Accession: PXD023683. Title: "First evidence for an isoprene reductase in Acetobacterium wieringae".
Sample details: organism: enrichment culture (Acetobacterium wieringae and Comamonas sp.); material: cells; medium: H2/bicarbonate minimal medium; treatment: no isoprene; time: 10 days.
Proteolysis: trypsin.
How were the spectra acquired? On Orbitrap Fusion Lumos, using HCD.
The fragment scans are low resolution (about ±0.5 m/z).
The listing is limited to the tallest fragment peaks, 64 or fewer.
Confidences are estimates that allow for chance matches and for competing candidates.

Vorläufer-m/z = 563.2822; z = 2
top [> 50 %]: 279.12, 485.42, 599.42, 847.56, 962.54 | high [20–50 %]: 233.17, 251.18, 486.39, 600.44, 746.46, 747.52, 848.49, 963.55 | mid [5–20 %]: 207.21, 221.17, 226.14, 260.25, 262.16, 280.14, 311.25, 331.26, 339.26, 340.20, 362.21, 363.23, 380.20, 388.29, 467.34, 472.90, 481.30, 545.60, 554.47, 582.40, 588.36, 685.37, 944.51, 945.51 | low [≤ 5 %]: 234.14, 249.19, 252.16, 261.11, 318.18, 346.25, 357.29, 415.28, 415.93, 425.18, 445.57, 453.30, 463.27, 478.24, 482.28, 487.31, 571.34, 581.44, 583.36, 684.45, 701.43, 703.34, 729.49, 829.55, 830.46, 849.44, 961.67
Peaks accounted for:
260.25 y2
331.26 y3
388.29 y4
485.42 y5
599.42 y6
746.46 y7
847.56 y8
962.54 y9
279.12 b2
380.20 b3
467.34 y5-H2O
581.44 y6-H2O
582.40 y6-NH3
729.49 y7-NH3
829.55 y8-H2O
830.46 y8-NH3
944.51 y9-H2O
472.90 y9-H2O²⁺
362.21 b3-H2O
251.18 a2
554.47 parent-H2O²⁺
486.39 y5+i
600.44 y6+i
747.52 y7+i
848.49 y8+i
963.55 y9+i
First choice: YDTFNPGALK
Conf.: 99%
Modified residues: none
Molecular formula: C52H76N12O16
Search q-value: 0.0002
Neutral mass: 1124.550 Da